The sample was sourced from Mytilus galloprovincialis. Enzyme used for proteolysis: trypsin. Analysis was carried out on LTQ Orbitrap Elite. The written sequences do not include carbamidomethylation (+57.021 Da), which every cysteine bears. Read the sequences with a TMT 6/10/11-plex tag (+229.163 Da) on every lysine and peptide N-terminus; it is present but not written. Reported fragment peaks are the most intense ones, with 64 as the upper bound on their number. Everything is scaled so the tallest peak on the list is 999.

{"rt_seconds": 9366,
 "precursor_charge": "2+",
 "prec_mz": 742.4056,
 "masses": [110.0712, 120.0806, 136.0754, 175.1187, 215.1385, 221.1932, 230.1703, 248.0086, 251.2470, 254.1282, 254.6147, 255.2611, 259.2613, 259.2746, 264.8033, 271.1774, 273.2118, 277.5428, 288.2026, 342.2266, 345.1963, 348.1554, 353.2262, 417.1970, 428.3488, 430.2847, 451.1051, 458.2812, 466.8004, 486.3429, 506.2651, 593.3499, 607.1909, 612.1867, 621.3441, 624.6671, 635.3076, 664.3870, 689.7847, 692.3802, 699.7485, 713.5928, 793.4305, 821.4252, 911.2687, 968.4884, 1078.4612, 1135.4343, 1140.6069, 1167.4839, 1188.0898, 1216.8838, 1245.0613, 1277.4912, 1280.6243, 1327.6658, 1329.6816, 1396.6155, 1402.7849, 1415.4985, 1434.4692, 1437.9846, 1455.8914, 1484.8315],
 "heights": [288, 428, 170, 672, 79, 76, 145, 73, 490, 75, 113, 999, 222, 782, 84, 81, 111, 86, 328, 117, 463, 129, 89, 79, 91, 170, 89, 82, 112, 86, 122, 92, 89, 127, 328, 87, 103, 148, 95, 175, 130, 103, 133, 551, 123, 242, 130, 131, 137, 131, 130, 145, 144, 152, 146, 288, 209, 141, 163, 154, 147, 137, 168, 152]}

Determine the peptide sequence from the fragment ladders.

A neutral mass of 1482.797 Da follows from the precursor at m/z 742.4056 with charge 2+.

Reading the b ions from the N-terminus, with a proton (1.007) as the start:
b1 345.1963: +344.1890 = D with the terminal +229.16
b2 458.2812: +113.0849 = L/I
b3 621.3441: +163.0629 = Y
b4 692.3802: +71.0361 = A
b5 821.4252: +129.0450 = E
b6 968.4884: +147.0632 = F
Mass difference, last b ion to MH+ minus H2O: 497.30 = unidentified residues

What the steps support is DLYAEF(497.30 Da); they leave the rest open. I and L are not distinguished.

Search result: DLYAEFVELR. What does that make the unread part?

VELR weighs 497.296, for the gap of 497.30.
Its calculated mass is 1482.792 Da, and the precursor gives 1482.797.

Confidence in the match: firm, 99%
Annotated peaks: 175.12 y(1) | 288.20 y(2) | 345.20 b(1) | 458.28 b(2) | 621.34 b(3) | 692.38 b(4) | 821.43 b(5) | 968.49 b(6) | 271.18 y(2)-NH3 | 430.28 a(2) | 593.35 a(3) | 664.39 a(4) | 793.43 a(5) | 348.16 int AEF | 120.08 F immonium | 136.08 Y immonium | 230.17 tag ion